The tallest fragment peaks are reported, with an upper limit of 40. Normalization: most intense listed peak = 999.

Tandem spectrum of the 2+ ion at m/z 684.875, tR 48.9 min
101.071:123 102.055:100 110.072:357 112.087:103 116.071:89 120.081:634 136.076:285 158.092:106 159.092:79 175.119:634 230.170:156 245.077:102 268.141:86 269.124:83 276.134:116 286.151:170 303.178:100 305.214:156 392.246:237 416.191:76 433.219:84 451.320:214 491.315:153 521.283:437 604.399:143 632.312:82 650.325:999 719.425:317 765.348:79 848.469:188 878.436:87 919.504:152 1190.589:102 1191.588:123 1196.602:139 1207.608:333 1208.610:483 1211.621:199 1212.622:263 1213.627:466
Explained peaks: y1 +R = 175.119 | y2 +Q = 303.178 | y4 +AF = 521.283 | y5 +E = 650.325 | y6 +D = 765.348 | y7 +L = 878.436 | b1 +[TMTpro]-S = 392.246 | b2 +V = 491.315 | b3 +L = 604.399 | b4 +D = 719.425 | b5 +E = 848.469 | b6 +A = 919.504 | y1-NH3 = 158.092 | y2-NH3 = 286.151 | y3-NH3 = 433.219 | y5-H2O = 632.312 | internal-DE = 245.077 | internal-FQ = 276.134 | Q immonium = 101.071 | E immonium = 102.055 | R-NH3 immonium = 112.087 | F immonium = 120.081 | tag ion = 305.214
Putative peptide: [TMTpro]-SVLDEAFQR 0.99
Molecular formula: C54[13C]7H98N14[15N]2O19
Cleavages seen: 8 of 8
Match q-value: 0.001
Organism: Homo sapiens
Neutral mass: 1367.735 Da
Peptide ends: one end was not made by the enzyme

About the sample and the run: Organism of origin: Homo sapiens. The sample: strain: HEK293; material: cells; fraction: 8. Proteolytic enzyme: trypsin. Acquired on Q Exactive with HCD.